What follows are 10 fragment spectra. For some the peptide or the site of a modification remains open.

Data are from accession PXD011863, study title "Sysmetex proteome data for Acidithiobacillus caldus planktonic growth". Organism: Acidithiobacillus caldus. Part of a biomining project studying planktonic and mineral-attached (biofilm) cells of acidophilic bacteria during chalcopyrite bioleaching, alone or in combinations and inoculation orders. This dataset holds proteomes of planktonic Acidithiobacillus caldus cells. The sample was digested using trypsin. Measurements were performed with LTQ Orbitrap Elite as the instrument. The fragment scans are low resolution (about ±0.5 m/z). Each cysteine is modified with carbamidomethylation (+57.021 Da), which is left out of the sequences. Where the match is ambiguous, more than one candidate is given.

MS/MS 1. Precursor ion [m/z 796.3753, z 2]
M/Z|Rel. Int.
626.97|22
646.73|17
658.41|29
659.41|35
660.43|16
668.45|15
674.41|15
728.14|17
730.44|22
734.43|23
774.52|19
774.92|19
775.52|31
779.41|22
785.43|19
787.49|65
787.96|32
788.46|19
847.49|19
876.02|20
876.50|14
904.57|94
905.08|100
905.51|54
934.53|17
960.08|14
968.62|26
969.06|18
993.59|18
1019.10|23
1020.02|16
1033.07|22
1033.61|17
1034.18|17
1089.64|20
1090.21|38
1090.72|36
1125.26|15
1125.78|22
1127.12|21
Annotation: none
Proposed peptide: no peptide assigned

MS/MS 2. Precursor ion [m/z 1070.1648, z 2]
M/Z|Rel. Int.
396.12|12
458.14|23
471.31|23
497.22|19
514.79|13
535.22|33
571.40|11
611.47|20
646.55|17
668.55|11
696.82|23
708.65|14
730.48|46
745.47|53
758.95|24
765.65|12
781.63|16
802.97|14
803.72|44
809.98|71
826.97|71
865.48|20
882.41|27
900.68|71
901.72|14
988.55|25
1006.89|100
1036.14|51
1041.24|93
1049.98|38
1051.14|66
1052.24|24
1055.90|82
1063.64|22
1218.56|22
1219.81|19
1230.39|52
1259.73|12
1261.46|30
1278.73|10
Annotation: none
Proposed peptide: unidentified

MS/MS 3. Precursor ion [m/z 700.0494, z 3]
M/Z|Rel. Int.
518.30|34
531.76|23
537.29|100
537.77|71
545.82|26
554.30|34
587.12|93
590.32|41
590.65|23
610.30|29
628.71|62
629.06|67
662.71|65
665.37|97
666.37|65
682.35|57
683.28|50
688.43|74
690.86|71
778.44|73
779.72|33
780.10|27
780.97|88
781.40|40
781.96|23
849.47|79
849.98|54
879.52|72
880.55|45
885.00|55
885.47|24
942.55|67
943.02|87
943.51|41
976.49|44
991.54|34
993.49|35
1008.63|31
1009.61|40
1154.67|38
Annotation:
* 628.71 = y5
* 665.37 = b7
* 879.52 = b9 +DV
* 1154.67 = b11 +KF
* 610.30 = y9^2 or y5-H2O
* 880.55 = b9+i
Proposed peptide: NAHSALADVKFCRIILNR
Match confidence: doubtful, 25%
Could also be: QGTLHSGDVLLAGAQYGRVR - doubtful, 5%

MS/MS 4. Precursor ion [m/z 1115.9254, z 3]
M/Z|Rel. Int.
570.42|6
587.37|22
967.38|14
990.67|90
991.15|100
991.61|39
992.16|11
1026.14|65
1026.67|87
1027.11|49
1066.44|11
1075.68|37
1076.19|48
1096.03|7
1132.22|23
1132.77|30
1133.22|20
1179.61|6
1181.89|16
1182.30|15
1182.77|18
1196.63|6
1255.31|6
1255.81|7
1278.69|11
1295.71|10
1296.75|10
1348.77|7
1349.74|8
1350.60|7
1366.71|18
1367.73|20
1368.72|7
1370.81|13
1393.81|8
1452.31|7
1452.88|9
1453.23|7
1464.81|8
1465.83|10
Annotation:
* 587.37 = y5
* 990.67 = y18^2
* 1026.14 = y19^2 +A
* 1075.68 = y20^2 +V
* 1132.22 = y21^2 +L
* 1181.89 = y22^2 +V
* 1255.31 = y23^2 +F
* 1196.63 = b10
* 1295.71 = b11 +V
* 1366.71 = b12 +A
* 570.42 = y5-NH3
* 967.38 = b8-NH3
* 1066.44 = b9-NH3
* 1179.61 = b10-NH3
* 1278.69 = b11-NH3
* 1348.77 = b12-H2O
* 1349.74 = b12-NH3
* 1296.75 = b11+i
* 1350.60 = b12-NH3+i
Proposed peptide: VNTEYDDFVLVAPPAFLGLLREALDEPTIK
Match confidence: tentative, 60%
Could also be: none

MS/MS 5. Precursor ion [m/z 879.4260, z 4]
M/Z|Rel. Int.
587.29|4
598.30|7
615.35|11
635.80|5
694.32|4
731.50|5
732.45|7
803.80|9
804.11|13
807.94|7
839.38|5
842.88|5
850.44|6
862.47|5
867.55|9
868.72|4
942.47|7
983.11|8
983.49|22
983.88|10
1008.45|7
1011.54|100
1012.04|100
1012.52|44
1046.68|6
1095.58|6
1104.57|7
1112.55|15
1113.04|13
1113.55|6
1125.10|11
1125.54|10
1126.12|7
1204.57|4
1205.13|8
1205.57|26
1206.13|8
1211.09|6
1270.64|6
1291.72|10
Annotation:
* 587.29 = y11^2
* 1270.64 = y12 +P
* 635.80 = y12^2
* 842.88 = y16^2
* 1112.55 = y21^2
* 867.55 = b9
* 1095.58 = b11 +PM
* 1291.72 = b13 +PV
* 942.47 = b19-H2O^2
* 868.72 = b9+i
Proposed peptide: VSPLGNPAMPMPVPMPTLAMVLPGMEGM[+15.9949]ATAMMK
Match confidence: doubtful, 15%
Could also be: VSPLGNPAMPMPVPMPTLAMVLPGMEGMATAM[+15.9949]MK - doubtful, 15%; VSPLGNPAMPMPVPMPTLAMVLPGMEGMATAMM[+15.9949]K - doubtful, 15%; VSPLGNPAMPMPVPMPTLAMVLPGM[+15.9949]EGMATAMMK - doubtful, 15%

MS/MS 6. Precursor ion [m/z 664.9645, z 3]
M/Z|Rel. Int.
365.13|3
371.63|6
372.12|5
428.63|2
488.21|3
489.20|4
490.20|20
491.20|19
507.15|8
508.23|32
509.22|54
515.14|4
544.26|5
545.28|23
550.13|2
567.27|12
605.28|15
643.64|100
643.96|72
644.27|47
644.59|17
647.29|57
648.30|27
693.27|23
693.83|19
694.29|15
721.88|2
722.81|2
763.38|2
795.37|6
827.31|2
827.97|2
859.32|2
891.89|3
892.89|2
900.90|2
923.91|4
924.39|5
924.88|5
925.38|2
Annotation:
* 508.23 = y13^3
* 693.27 = b12^2
* 721.88 = b13^2 +G
* 795.37 = b14^2 +M[+15.9949]
* 859.32 = b15^2 +Q
* 923.91 = b16^2 +E
Proposed peptide: ARENRDNQQSADGM[+15.9949]QEK
Match confidence: fairly confident, 90%
Could also be: none
Modifications: oxidation on M14
Molecular formula: C75H125N29O33S
Bond coverage: 6 of 16
Protein: Small ribosomal subunit protein uS5 (rpsE, A0A1E7YTW7)
Stretches of unproven order: A1-N4, R5-D12

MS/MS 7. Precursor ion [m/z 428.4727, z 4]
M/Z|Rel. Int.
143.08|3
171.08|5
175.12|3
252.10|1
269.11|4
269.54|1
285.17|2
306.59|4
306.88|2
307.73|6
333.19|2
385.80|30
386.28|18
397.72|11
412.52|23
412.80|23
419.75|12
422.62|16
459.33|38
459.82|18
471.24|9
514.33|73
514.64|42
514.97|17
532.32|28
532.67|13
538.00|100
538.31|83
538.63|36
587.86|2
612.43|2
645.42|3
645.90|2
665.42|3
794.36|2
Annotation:
* 175.12 = y1 +R
* 307.73 = y5^2
* 385.80 = y7^2 +GV
* 459.33 = y8^2 +M[+15.9949]
* 306.59 = y8^3
* 587.86 = y10^2 +QE
* 645.42 = y11^2 +D
* 514.33 = y13^3 +NH
* 538.00 = y14^3 +A
* 171.08 = b2 +VA
* 285.17 = b3 +N
* 269.11 = b5^2 +HD
* 665.42 = b6 +Q
* 333.19 = b6^2
* 794.36 = b7 +E
* 397.72 = b7^2
* 471.24 = b8^2 +M[+15.9949]
* 514.97 = y9-H2O^2
Proposed peptide: VANHDQEM[+15.9949]GVAIVRR
Match confidence: confident, 99%
Could also be: none
Modifications: oxidation on M8
Molecular formula: C70H119N25O23S
Bond coverage: 10 of 14
Protein: Chaperonin GroEL (groEL, A0A1E7YW66)
Stretches of unproven order: G9-V10, A11-R14

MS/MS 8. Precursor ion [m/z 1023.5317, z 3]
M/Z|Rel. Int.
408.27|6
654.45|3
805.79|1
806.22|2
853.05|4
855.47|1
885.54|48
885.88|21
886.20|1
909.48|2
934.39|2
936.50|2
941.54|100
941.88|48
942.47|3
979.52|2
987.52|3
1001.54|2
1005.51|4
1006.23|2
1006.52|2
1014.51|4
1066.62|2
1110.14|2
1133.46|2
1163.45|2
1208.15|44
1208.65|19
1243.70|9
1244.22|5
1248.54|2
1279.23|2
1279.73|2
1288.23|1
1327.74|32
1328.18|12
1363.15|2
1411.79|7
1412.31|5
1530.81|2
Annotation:
* 1110.14 = y22^2
* 1208.15 = y24^2 +PV
* 1243.70 = y25^2 +A
* 1327.74 = y27^2 +PA
* 885.54 = y27^3
* 1411.79 = y29^2 +PA
* 941.54 = y29^3
* 654.45 = b7
* 979.52 = y9-H2O
Proposed peptide: FVPAPAAPVSPSASEVGASDFSIVTPARQGR
Match confidence: fairly confident, 90%
Could also be: none
Modifications: none
Molecular formula: C136H214N38O43
Bond coverage: 5 of 30
Protein: Carboxysome shell protein (BAE27_10680, A0A1E7YL28)
Stretches of unproven order: F1-V2, P3-A4, P5-A6, P8-V9, S10-R31

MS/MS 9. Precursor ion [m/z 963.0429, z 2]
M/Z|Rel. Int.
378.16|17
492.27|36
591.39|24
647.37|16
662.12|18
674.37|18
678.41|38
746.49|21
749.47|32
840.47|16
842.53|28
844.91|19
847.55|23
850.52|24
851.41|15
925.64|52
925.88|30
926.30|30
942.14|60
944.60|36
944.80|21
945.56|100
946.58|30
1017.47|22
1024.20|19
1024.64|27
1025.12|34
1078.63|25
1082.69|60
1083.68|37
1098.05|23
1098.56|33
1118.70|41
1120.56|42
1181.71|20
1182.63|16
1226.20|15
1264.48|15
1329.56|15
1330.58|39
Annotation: none
Proposed peptide: not identified

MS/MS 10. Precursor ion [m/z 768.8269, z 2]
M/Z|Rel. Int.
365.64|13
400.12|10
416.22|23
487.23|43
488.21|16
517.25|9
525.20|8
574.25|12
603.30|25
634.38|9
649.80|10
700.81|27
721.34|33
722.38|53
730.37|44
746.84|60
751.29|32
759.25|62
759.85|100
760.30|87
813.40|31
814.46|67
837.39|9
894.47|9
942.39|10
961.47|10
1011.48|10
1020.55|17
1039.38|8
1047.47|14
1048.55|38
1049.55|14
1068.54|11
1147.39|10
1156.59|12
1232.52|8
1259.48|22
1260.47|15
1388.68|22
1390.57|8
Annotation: none
Proposed peptide: no peptide assigned